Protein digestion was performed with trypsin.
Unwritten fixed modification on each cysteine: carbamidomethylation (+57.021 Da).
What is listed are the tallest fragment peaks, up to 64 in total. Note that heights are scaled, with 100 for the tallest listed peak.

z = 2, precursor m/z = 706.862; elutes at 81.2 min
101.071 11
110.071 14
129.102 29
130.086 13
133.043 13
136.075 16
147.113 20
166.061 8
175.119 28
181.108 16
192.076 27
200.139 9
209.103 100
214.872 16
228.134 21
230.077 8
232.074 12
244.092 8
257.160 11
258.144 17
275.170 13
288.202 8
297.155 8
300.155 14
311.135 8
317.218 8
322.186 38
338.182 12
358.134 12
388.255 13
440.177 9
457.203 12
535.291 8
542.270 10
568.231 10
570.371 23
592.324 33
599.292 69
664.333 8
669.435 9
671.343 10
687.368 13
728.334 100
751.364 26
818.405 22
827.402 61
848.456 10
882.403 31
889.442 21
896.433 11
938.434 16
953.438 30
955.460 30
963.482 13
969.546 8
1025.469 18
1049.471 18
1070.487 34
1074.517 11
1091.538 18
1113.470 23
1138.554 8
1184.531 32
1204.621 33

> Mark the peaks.
mz,ion
101.07,imm(Q)
110.07,imm(H)
129.10,y1-H2O
130.09,y1-NH3
147.11,y1
181.11,a2
209.10,b2
257.16,y2-H2O
258.14,y2-NH3
275.17,y2
322.19,b3
388.26,y3
671.34,y11²⁺
848.46,y7
896.43,b8
963.48,y8
1025.47,b9
1074.52,y9-NH3
1091.54,y9
1138.55,b10
1204.62,y10

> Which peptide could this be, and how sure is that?
AHLQDSLMEIQK (confidence 99%)
Likely co-fragmented peptide: ADICAM[Oxidation]AEAM[Oxidation]GLK/2 at m/z 706.81, with b3 300.16, y3 317.22, y5 535.29, y6 664.33, y8 882.40, y9 953.44, y10 1113.47